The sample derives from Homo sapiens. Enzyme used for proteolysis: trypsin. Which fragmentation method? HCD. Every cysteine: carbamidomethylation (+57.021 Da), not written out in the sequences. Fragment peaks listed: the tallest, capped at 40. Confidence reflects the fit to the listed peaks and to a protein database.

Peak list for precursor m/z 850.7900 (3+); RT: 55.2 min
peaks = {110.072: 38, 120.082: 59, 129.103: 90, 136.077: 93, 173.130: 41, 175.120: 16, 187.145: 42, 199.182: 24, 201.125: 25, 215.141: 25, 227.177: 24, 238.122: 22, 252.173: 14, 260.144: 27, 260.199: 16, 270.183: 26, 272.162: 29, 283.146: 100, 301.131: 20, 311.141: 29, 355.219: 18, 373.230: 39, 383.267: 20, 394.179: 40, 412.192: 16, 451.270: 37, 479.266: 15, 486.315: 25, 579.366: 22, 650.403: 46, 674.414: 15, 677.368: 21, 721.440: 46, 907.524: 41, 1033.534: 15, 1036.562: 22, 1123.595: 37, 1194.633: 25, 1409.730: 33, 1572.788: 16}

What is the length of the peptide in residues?
The peptide is 21 residues long.

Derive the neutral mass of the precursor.
With 1.00728 as the proton mass, (m/z − 1.00728) × 3 = 2549.348 Da.

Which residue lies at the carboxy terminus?
Arginine, R.

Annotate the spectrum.
175.120 = y1, 451.270 = y3, 579.366 = y4, 650.403 = y5, 721.440 = y6, 907.524 = y7, 1036.562 = y8, 1123.595 = y9, 1194.633 = y10, 1409.730 = y12, 1572.788 = y13, 260.144 = b2, 373.230 = b3, 486.315 = b4, 355.219 = b3-H2O, 199.182 = LI-CO internal, 227.177 = LI internal, 301.131 = HY internal, 110.072 = immonium H, 136.077 = immonium Y

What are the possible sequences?
MKLIILEHYSQASEWAAKYIR
Estimated probability: 0.99

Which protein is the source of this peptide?
Glucosamine-6-phosphate deaminase 1 (GNPDA1, P46926), residues 1 to 21.

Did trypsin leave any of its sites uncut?
2 missed, following K2 and K18.

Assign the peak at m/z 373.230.
Assignment for m/z 373.230: b3, i.e. the first 3 residues (MKL), charge 1+.